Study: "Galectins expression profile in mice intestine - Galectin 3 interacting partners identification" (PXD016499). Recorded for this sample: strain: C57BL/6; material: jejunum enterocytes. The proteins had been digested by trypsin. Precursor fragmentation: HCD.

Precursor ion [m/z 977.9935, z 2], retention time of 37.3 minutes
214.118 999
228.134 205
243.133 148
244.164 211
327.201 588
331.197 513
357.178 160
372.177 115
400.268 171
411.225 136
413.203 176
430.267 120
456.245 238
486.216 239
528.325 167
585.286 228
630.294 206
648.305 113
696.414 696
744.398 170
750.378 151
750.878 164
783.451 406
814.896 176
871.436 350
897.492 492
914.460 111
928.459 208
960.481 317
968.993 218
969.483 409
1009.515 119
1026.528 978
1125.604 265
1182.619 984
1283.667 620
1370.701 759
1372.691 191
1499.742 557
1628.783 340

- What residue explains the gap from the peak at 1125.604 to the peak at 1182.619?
  The step is 57.015; glycine (G) has residue mass 57.021 and matches it.

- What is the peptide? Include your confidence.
  VNLEESTGVENSPAGARPK
Conf.: very high
Other possibilities: -

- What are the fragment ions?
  [(214.118, "b2"), (228.134, "internal-NL"), (243.133, "internal-LE"), (244.164, "y2"), (327.201, "b3"), (357.178, "internal-NLE"), (372.177, "internal-LEE"), (400.268, "y3"), (456.245, "b4"), (486.216, "internal-NLEE"), (528.325, "y5"), (585.286, "b5"), (696.414, "y7"), (750.378, "y15²⁺"), (750.878, "y15²⁺ M+1"), (783.451, "y8"), (814.896, "y16²⁺"), (871.436, "y17²⁺"), (897.492, "y9"), (928.459, "y18²⁺"), (968.993, "precursor-H2O²⁺"), (969.483, "precursor-NH3²⁺"), (1026.528, "y10"), (1125.604, "y11"), (1182.619, "y12"), (1283.667, "y13"), (1370.701, "y14"), (1499.742, "y15"), (1628.783, "y16")]